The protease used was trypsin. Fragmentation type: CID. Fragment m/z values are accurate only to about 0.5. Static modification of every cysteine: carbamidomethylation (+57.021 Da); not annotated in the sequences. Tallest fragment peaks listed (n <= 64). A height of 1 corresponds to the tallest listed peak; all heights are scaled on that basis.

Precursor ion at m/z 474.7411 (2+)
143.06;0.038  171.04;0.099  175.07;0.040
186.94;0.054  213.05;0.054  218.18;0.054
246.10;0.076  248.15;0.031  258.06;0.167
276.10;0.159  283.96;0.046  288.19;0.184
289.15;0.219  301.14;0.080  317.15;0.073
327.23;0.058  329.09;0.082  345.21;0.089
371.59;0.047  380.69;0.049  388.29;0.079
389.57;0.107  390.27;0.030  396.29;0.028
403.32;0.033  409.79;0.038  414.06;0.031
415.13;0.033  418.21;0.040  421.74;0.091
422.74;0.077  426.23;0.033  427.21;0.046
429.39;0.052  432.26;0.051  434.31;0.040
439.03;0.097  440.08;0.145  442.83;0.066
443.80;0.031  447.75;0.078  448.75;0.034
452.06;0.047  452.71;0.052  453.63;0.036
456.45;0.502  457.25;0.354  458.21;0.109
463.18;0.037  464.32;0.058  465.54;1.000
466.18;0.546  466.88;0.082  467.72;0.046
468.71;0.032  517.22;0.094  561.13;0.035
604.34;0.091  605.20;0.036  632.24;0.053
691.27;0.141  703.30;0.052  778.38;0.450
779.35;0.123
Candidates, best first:
  GLSSSEAAAR (prob. 99%)
Chemical formula: C37H65N13O16
Calculated monoisotopic mass: 947.4672 Da
Explained intensity: 41%
Cleavages seen: 8 of 9
Labelled peaks: 143.06: a2; 171.04: b2; 175.07: y1; 246.10: y2; 258.06: b3; 327.23: b4-H2O; 345.21: b4; 388.29: y4; 389.57: y8^2+; 432.26: b5; 465.54: precursor-H2O^2+; 517.22: y5; 561.13: b6; 604.34: y6; 605.20: y6 M+1; 632.24: b7; 691.27: y7; 703.30: b8; 778.38: y8; 779.35: y8 M+1